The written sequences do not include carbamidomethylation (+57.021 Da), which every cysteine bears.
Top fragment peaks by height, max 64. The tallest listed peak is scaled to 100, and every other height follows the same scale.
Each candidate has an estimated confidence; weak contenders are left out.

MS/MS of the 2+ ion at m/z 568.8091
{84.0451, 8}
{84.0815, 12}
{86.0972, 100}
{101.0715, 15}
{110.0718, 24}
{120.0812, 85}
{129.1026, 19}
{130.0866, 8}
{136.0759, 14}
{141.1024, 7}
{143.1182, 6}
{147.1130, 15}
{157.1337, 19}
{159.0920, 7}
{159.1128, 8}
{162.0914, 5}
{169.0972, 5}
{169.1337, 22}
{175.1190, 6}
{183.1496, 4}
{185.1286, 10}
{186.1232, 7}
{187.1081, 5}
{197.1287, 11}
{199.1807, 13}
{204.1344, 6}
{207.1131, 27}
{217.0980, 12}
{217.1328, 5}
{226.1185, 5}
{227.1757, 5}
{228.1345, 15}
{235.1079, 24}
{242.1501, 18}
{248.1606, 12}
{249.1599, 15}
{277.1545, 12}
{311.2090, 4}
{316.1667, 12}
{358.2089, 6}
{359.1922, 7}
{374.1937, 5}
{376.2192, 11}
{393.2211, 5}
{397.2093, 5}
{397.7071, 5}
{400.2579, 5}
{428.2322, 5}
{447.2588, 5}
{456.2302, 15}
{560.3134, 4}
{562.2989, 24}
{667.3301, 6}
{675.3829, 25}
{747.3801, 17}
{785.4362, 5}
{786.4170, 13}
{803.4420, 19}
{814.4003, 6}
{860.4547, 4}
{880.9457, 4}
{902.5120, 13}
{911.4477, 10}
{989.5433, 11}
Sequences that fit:
* FSVQLWQTK, 99%
Modifications: none; Molecular formula: C54H81N13O14; Error: +0.9 ppm; Matched intensity: 65%; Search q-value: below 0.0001; Source protein: Fimbrial-type adhesion domain-containing protein (GPY51_07885, A0A6L9JQP1); Residues: 429-437; Protein's organism: Photorhabdus laumondii; Observed mass: 1135.604 Da
Matched peaks:
- Imm-L/I, 86.0972
- Imm-F, 120.0812
- a(2), 207.1131
- y(5), 675.3829
- y(4), 562.2989
- b(2), 235.1079
- y(6), 803.4420
- y(1)-H2O, 129.1026
- int QL, 242.1501
- Imm-Q, 101.0715
- y(1), 147.1130
- int VQ, 228.1345
- y(6)-NH3, 786.4170
- y(7), 902.5120
- b(3)-H2O, 316.1667
- b(2)-H2O, 217.0980
- y(2), 248.1606
- Imm-K-NH3, 84.0815
- y(3), 376.2192
- y(8), 989.5433
- int SV-CO, 159.1128
- Imm-Q-NH3, 84.0451
- y(1)-NH3, 130.0866
- y(3)-NH3, 359.1922
- Imm-W, 159.0920
- y(3)-H2O, 358.2089
- int SV, 187.1081
- int QLW, 428.2322
- y(6)-H2O²⁺, 393.2211
- y(6)-H2O, 785.4362
- int SV-H2O, 169.0972

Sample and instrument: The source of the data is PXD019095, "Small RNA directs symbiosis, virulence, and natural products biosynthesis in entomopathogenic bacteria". The material is from Photorhabdus laumondii. Protease used: trypsin. The instrument used was Q Exactive.